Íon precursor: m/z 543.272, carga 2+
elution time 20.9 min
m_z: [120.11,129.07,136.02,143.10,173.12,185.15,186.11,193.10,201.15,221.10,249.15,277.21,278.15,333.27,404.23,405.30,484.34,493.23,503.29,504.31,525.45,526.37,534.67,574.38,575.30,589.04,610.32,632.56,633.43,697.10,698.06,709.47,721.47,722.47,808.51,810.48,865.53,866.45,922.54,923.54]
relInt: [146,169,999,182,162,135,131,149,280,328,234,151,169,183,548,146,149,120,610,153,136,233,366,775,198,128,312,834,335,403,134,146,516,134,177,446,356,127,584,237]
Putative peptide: YGGSFAVATGR, 99%
Chemical formula: C48H72N14O15
Explained intensity: 50%
Backbone bonds with an ion: 8 of 10
Protein: Cof-like hydrolase (Ccel_1851, B8I356)
Organism: Ruminiclostridium cellulolyticum
Identified fragments:
120.11  imm. F
193.10  a2
221.10  b2
278.15  b3
333.27  y3
404.23  y4
405.30  y4 isotope
503.29  y5
504.31  y5 isotope
534.67  p-18(2+)
574.38  y6
575.30  y6 isotope
721.47  y7
722.47  y7 isotope
808.51  y8
865.53  y9
866.45  y9 isotope
922.54  y10
923.54  y10 isotope

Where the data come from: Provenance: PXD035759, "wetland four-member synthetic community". Sample conditions: organism: Ruminiclostridium cellulolyticum + Desulfovibrio vulgaris + Methanospirillum hungatei + Methanosaeta concilii; strain: H10 + Hildenborough + JF-1 + GP6; material: cells (quad-culture cell pellet); medium: modified VM medium with 10 g/L cellulose. The digestion used trypsin. These are HCD spectra acquired on LTQ Orbitrap Elite. Expect fragment mass errors of up to 0.5 m/z.